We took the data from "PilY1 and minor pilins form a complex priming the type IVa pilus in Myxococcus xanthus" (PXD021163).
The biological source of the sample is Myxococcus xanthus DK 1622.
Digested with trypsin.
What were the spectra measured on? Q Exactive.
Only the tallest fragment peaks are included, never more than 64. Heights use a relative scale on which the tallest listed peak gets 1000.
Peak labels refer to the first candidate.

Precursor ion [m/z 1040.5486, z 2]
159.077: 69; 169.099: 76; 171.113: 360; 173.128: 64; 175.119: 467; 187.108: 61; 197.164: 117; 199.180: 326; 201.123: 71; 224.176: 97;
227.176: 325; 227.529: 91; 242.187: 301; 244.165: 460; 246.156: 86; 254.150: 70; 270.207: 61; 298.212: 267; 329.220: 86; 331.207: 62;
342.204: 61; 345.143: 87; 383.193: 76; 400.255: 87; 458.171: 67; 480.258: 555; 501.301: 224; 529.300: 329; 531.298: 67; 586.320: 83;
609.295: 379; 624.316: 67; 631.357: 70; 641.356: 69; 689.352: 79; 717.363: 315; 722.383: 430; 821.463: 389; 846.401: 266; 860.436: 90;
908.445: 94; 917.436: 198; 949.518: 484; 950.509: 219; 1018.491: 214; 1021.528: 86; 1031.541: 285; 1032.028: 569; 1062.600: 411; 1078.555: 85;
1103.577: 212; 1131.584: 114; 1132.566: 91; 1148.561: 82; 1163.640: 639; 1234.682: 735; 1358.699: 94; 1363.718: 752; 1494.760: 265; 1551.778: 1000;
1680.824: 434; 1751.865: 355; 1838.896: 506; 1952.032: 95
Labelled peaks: 175.119 y1 +R | 246.156 y2 +A | 480.258 y4 +SF | 609.295 y5 +E | 722.383 y6 +L | 821.463 y7 +V | 949.518 y8 +Q | 1062.600 y9 +L | 1163.640 y10 +T | 1234.682 y11 +A | 1363.718 y12 +E | 1494.760 y13 +M | 1551.778 y14 +G | 1680.824 y15 +E | 1751.865 y16 +A | 1838.896 y17 +S | 242.187 b2 +KL | 329.220 b3 +S | 400.255 b4 +A | 529.300 b5 +E | 586.320 b6 +G | 717.363 b7 +M | 846.401 b8 +E | 917.436 b9 +A | 1018.491 b10 +T | 1131.584 b11 +L | 1358.699 b13 +QV | 224.176 b2-H2O | 501.301 a5 | 1103.577 a11 | 1031.541 prec-H2O^2 | 1032.028 prec-NH3^2 | 159.077 internal-SA | 173.128 internal-LS-CO | 201.123 internal-LS | 342.204 internal-VLE | 345.143 internal-SAEG
Candidate: KLSAEGMEATLQVLESFAR, probability 90%
PTMs: none
Molecular formula: C90H150N24O30S
Error: +7.5 ppm
Backbone bonds with an ion: 16 of 18
Observed mass: 2079.083 Da
Stretches of unproven order: K1-L2, S16-F17